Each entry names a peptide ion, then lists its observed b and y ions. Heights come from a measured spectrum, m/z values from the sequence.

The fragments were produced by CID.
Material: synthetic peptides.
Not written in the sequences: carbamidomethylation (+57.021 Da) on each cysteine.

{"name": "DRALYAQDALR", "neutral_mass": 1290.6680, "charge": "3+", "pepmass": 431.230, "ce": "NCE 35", "ions": {"172.090": [1, "b3++"],"175.119": [5, "y1"],"180.124": [1, "y3++"],"228.632": [1, "b4++"],"237.637": [2, "y4++"],"272.135": [2, "b2"],"288.203": [10, "y2"],"301.666": [36, "y5++"],"310.164": [8, "b5++"],"337.185": [22, "y6++"],"343.172": [3, "b3"],"345.682": [77, "b6++"],"359.240": [26, "y3"],"409.711": [72, "b7++"],"418.717": [16, "y7++"],"456.257": [30, "b4"],"467.225": [31, "b8++"],"474.267": [100, "y4"],"475.259": [23, "y8++"],"502.743": [9, "b9++"],"510.777": [1, "y9++"],"559.285": [8, "b10++"],"588.828": [1, "y10++"],"602.326": [40, "y5"],"619.320": [40, "b5"],"673.363": [7, "y6"],"690.357": [27, "b6"],"818.416": [2, "b7"],"836.426": [2, "y7"],"933.442": [1, "b8"],"1004.480": [1, "b9"]}}

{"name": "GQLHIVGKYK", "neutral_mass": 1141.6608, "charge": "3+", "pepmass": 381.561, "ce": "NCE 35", "ions": {"147.113": [1, "y1"],"155.592": [1, "y2++"],"186.087": [13, "b2"],"219.639": [1, "y3++"],"248.150": [1, "y4++"],"275.161": [1, "b5++"],"297.684": [2, "y5++"],"299.171": [1, "b3"],"324.695": [1, "b6++"],"353.206": [1, "b7++"],"354.226": [3, "y6++"],"417.253": [1, "b8++"],"422.756": [11, "y7++"],"436.230": [1, "b4"],"438.271": [1, "y3"],"479.298": [100, "y8++"],"495.293": [8, "y4"],"498.785": [48, "b9++"],"543.327": [1, "y9++"],"549.314": [2, "b5"],"594.361": [3, "y5"],"648.383": [1, "b6"],"705.404": [1, "b7"],"707.445": [3, "y6"],"833.499": [1, "b8"],"844.504": [1, "y7"]}}

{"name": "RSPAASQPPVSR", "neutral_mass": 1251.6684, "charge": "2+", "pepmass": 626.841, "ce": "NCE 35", "ions": {"175.119": [1, "y1"],"244.140": [10, "b2"],"262.151": [3, "y2"],"285.653": [2, "b6++"],"341.193": [3, "b3"],"342.195": [3, "y6++"],"349.683": [2, "b7++"],"361.219": [1, "y3"],"385.711": [1, "y7++"],"398.209": [13, "b8++"],"412.230": [5, "b4"],"421.230": [1, "y8++"],"446.735": [2, "b9++"],"458.272": [4, "y4"],"483.267": [10, "b5"],"496.270": [9, "b10++"],"539.786": [10, "b11++"],"548.791": [2, "y11++"],"555.325": [56, "y5"],"570.299": [11, "b6"],"683.383": [8, "y6"],"698.358": [100, "b7"],"770.416": [15, "y7"],"795.411": [5, "b8"],"841.453": [14, "y8"],"892.464": [1, "b9"],"912.490": [6, "y9"],"991.532": [22, "b10"],"1009.543": [85, "y10"],"1078.564": [32, "b11"],"1096.575": [57, "y11"]}}

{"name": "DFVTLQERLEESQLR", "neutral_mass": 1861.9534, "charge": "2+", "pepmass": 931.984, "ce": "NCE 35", "ions": {"263.103": [1, "b2"],"288.203": [1, "y2"],"362.171": [1, "b3"],"416.262": [1, "y3"],"437.735": [1, "y7++"],"463.219": [2, "b4"],"495.256": [1, "b8++"],"503.294": [30, "y4"],"576.303": [1, "b5"],"580.307": [1, "y9++"],"616.320": [1, "b10++"],"632.336": [20, "y5"],"644.336": [1, "y10++"],"680.841": [1, "b11++"],"700.878": [2, "y11++"],"704.361": [1, "b6"],"724.357": [1, "b12++"],"751.402": [3, "y12++"],"761.379": [7, "y6"],"788.386": [1, "b13++"],"800.936": [2, "y13++"],"833.404": [1, "b7"],"844.928": [1, "b14++"],"874.463": [100, "y7"],"874.471": [100, "y14++"],"989.505": [6, "b8"],"1030.564": [5, "y8"],"1102.589": [3, "b9"],"1159.607": [1, "y9"],"1231.632": [18, "b10"],"1287.665": [1, "y10"],"1360.674": [25, "b11"],"1400.749": [1, "y11"],"1447.706": [2, "b12"],"1501.797": [1, "y12"],"1575.765": [4, "b13"],"1600.865": [1, "y13"],"1688.849": [5, "b14"]}}

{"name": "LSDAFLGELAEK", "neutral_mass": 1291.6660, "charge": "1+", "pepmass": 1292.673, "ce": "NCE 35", "ions": {"387.187": [1, "b4"],"460.277": [18, "y4"],"534.256": [7, "b5"],"589.319": [10, "y5"],"646.341": [43, "y6"],"647.340": [11, "b6"],"704.361": [3, "b7"],"759.425": [32, "y7"],"833.404": [28, "b8"],"906.493": [23, "y8"],"946.488": [24, "b9"],"977.530": [100, "y9"],"1017.525": [23, "b10"],"1092.557": [24, "y10"],"1146.568": [20, "b11"],"1179.589": [7, "y11"]}}

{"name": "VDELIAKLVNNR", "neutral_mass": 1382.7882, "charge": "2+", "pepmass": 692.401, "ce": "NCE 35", "ions": {"215.103": [7, "b2"],"289.162": [2, "y2"],"344.145": [14, "b3"],"372.230": [2, "y6++"],"385.226": [1, "b7++"],"403.205": [15, "y3"],"407.748": [4, "y7++"],"441.768": [1, "b8++"],"457.229": [23, "b4"],"464.290": [8, "y8++"],"491.303": [1, "b9++"],"502.273": [34, "y4"],"520.832": [19, "y9++"],"570.313": [9, "b5"],"605.346": [1, "b11++"],"615.357": [66, "y5"],"641.350": [7, "b6"],"642.867": [9, "y11++"],"743.452": [50, "y6"],"769.445": [3, "b7"],"814.489": [100, "y7"],"882.529": [14, "b8"],"927.573": [35, "y8"],"981.598": [8, "b9"],"1040.657": [4, "y9"],"1095.641": [1, "b10"],"1169.700": [1, "y10"],"1209.684": [1, "b11"],"1284.727": [1, "y11"]}}

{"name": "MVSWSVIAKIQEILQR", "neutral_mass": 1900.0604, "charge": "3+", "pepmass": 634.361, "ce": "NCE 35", "ions": {"231.116": [5, "b2"],"265.176": [1, "y4++"],"303.178": [1, "y2"],"318.148": [2, "b3"],"329.698": [1, "y5++"],"393.727": [1, "y6++"],"416.262": [3, "y3"],"450.269": [1, "y7++"],"501.776": [2, "b9++"],"504.228": [3, "b4"],"514.317": [7, "y8++"],"529.346": [3, "y4"],"549.835": [8, "y9++"],"558.318": [3, "b10++"],"591.260": [4, "b5"],"606.377": [30, "y10++"],"622.347": [7, "b11++"],"655.911": [11, "y11++"],"658.388": [4, "y5"],"686.868": [2, "b12++"],"690.328": [2, "b6"],"699.427": [30, "y12++"],"743.410": [3, "b13++"],"786.447": [3, "y6"],"792.467": [15, "y13++"],"803.412": [2, "b7"],"835.983": [100, "y14++"],"874.449": [3, "b8"],"885.517": [12, "y15++"],"899.531": [1, "y7"],"1002.544": [1, "b9"],"1027.626": [1, "y8"],"1098.663": [1, "y9"],"1115.628": [1, "b10"],"1211.747": [1, "y10"],"1243.687": [1, "b11"],"1485.813": [1, "b13"]}}

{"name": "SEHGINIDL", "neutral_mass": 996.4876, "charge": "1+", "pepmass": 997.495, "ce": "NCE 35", "ions": {"354.141": [5, "b3"],"360.213": [1, "y3"],"411.162": [14, "b4"],"474.256": [1, "y4"],"524.246": [31, "b5"],"587.340": [2, "y5"],"638.289": [37, "b6"],"644.361": [4, "y6"],"751.373": [100, "b7"],"781.420": [59, "y7"],"866.400": [77, "b8"]}}

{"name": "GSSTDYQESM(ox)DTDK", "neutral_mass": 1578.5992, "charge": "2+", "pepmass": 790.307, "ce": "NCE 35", "ions": {"232.093": [1, "b3"],"262.140": [5, "y2"],"333.140": [1, "b4"],"363.187": [12, "y3"],"421.166": [1, "y7++"],"448.167": [14, "b5"],"478.214": [28, "y4"],"485.195": [1, "y8++"],"566.727": [5, "y9++"],"611.231": [21, "b6"],"624.240": [6, "y10++"],"625.250": [19, "y5"],"674.764": [23, "y11++"],"712.282": [98, "y6"],"718.280": [48, "y12++"],"739.289": [26, "b7"],"761.796": [4, "y13++"],"841.324": [100, "y7"],"868.332": [31, "b8"],"955.364": [7, "b9"],"969.383": [85, "y8"],"1102.399": [13, "b10"],"1132.446": [88, "y9"],"1217.426": [12, "b11"],"1247.473": [46, "y10"],"1318.474": [8, "b12"],"1348.521": [10, "y11"],"1433.501": [12, "b13"],"1435.553": [3, "y12"]}}

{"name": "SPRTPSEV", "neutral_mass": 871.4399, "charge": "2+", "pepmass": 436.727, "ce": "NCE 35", "ions": {"185.092": [2, "b2"],"247.129": [3, "y2"],"270.150": [2, "b5++"],"313.666": [5, "b6++"],"334.161": [1, "y3"],"341.193": [4, "b3"],"378.188": [100, "b7++"],"393.211": [4, "y7++"],"431.214": [3, "y4"],"442.241": [2, "b4"],"532.261": [3, "y5"],"539.294": [1, "b5"],"626.326": [20, "b6"],"688.362": [5, "y6"],"755.368": [63, "b7"],"785.415": [1, "y7"]}}